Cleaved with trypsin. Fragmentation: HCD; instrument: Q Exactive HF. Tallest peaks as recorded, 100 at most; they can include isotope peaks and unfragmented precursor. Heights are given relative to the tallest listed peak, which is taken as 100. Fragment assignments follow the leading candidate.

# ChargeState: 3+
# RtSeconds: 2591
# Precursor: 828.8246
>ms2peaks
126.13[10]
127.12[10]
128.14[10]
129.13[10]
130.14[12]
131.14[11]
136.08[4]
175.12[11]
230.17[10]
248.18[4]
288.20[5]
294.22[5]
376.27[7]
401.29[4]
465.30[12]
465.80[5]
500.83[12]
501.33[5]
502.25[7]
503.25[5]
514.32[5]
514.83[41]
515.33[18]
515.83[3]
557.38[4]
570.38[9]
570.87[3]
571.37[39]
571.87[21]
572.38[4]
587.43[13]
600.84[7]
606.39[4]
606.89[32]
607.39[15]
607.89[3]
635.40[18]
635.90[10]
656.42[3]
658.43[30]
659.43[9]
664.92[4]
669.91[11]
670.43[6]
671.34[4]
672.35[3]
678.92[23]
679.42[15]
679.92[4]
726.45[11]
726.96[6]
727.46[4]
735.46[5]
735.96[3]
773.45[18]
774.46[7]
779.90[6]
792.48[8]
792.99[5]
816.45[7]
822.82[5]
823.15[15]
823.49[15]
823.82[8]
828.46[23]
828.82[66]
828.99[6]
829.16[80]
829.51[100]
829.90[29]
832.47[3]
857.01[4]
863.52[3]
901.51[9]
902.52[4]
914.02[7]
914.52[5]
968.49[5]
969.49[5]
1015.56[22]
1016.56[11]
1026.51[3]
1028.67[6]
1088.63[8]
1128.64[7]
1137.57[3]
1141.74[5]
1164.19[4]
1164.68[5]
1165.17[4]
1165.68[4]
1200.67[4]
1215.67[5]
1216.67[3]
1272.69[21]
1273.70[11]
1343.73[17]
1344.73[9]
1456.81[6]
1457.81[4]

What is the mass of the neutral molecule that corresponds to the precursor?
Multiplying (m/z − 1.00728) by 3 gives a neutral mass of 2483.452 Da.

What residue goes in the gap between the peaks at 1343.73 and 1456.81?
A gap of 113.08 fits leucine or isoleucine (L/I), residue mass 113.08.

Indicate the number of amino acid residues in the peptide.
Number of residues: 20.

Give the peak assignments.
175.12	y1
288.20	y2
401.29	y3
658.43	y6
773.45	y7
901.51	y8
1015.56	y9
1128.64	y10
1215.67	y11
1272.69	y12
1343.73	y13
1456.81	y14
587.43	b1
294.22	b1^2
465.30	b5^2
514.83	b6^2
1141.74	b7
571.37	b7^2
606.89	b8^2
635.40	b9^2
678.92	b10^2
735.46	b11^2
792.48	b12^2
914.02	b14^2
669.91	b10-18^2
726.45	b11-18^2
822.82	precursor-18^3
823.15	precursor-17^3
828.82	precursor^3
230.17	whole tag
126.13	tag reporter
127.12	tag reporter
128.14	tag reporter
129.13	tag reporter
130.14	tag reporter
131.14	tag reporter
465.80	b5^2 isotope
515.33	b6^2 isotope
515.83	b6^2 2nd isotope
571.87	b7^2 isotope
607.39	b8^2 isotope
607.89	b8^2 2nd isotope
635.90	b9^2 isotope
659.43	y6 isotope
679.42	b10^2 isotope
679.92	b10^2 2nd isotope
726.96	b11-18^2 isotope
727.46	b11-18^2 2nd isotope
735.96	b11^2 isotope
774.46	y7 isotope
792.99	b12^2 isotope
823.49	precursor-17^3 isotope
823.82	precursor-17^3 2nd isotope
829.16	precursor^3 isotope
902.52	y8 isotope
914.52	b14^2 isotope
1016.56	y9 isotope
1216.67	y11 isotope
1273.70	y12 isotope
1344.73	y13 isotope
1457.81	y14 isotope

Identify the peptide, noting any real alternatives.
1. [TMT6plex]-K[TMT6plex]PGSTVIAGSINQN[Deamidated]GSLLIR [secure]

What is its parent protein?
Copper-transporting ATPase 1 (Atp7a, P70705), residues 876 to 895.

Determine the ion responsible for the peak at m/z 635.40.
At m/z 635.40 the ion is b9^2, which denotes the first 9 residues (KPGSTVIAG), charge 2+.

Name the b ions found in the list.
b1, b5, b6, b7, b8, b9, b10, b11, b12 and b14.